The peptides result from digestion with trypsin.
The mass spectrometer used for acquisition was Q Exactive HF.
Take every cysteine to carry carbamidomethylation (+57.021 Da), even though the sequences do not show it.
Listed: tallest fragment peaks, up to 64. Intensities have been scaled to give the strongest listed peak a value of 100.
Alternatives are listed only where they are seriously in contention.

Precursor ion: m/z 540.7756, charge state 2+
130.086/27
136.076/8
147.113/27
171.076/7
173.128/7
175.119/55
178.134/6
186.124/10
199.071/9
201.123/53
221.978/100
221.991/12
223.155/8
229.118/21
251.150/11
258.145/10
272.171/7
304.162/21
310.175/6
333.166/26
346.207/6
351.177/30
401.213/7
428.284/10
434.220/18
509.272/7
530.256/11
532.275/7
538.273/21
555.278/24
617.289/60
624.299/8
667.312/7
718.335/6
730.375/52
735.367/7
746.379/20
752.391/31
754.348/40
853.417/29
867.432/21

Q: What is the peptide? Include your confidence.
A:
1. NVHLSPEER (confident, 99%)

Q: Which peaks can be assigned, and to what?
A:
y1	175.12
a2	186.12
y2	304.16
b3-H2O	333.17
b3	351.18
y7++	434.22
y4	530.26
y5	617.29
y6	730.38
y7	867.43

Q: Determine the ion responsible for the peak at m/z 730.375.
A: That's y6 at m/z 730.375, in other words the last 6 residues (LSPEER), charge 1+.

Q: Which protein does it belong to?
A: Pantoate--beta-alanine ligase (KK1_037500, A0A151REX3), residues 201 to 209.